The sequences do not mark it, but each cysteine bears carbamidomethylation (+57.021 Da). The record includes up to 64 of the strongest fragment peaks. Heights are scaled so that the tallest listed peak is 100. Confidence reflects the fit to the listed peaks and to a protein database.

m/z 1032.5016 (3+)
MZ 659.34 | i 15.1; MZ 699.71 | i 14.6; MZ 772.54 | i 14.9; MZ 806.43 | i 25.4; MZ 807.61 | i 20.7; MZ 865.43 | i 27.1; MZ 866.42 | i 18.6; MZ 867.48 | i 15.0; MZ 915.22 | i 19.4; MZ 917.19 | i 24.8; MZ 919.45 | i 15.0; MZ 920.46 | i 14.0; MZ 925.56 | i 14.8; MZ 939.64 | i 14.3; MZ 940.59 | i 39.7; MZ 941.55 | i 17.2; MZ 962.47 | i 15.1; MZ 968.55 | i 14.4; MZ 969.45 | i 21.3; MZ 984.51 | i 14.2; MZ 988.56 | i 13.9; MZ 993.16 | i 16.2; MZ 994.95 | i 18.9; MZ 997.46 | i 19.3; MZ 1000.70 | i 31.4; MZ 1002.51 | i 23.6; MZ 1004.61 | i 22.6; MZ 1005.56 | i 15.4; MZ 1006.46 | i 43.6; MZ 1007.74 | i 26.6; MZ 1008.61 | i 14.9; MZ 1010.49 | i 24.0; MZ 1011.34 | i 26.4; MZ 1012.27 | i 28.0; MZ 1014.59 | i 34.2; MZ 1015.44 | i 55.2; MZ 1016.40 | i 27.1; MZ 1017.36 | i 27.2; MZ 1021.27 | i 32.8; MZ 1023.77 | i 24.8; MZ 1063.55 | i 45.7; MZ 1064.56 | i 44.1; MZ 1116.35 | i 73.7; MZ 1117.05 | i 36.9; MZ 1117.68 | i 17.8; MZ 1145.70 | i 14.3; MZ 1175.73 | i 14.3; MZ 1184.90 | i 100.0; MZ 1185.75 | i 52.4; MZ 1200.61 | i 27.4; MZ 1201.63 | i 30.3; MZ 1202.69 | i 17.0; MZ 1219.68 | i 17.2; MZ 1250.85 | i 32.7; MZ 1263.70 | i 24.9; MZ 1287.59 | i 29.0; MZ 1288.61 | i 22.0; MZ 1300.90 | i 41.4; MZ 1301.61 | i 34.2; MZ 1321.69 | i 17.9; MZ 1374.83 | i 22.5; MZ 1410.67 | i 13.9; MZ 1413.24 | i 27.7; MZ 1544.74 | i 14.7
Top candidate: NYAFTMHYPAATLAGAQSHGSIFSGTAAPR
Estimated confidence: 0.90
Lower-ranked matches: none in contention
PTMs: none | Formula: C138H203N39O41S | Theoretical neutral mass: 3094.4719 Da | Mass error: +3.6 ppm | Bonds covered: 12 of 29 | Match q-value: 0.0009 | Measured neutral mass: 3094.483 Da | Stretches of unproven order: N1-F4, T5-M6, Y8-A11, T12-A14, G15-Q17, S24-R30
Fragment annotation:
| m/z | ion |
|---|---|
| 1184.90 | y24++ |
| 1116.35 | y23++ |
| 1063.55 | y11 |
| 1006.46 | y10 |
| 1300.90 | y26++ |
| 1287.59 | y13 |
| 1200.61 | y12 |
| 865.43 | b7 |
| 806.43 | y8 |
| 1288.61 | y13 13C |
| 915.22 | y19++ |
| 866.42 | b7 13C |
| 659.34 | y7 |
| 919.45 | y9 |
| 772.54 | y16++ |
| 1145.70 | b22++ |
| 988.56 | y10-H2O |

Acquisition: Acquisition details: instrument Orbitrap Fusion ETD, fragmentation CID. Fragment m/z values are accurate only to about 0.5. Material: synthetic peptides.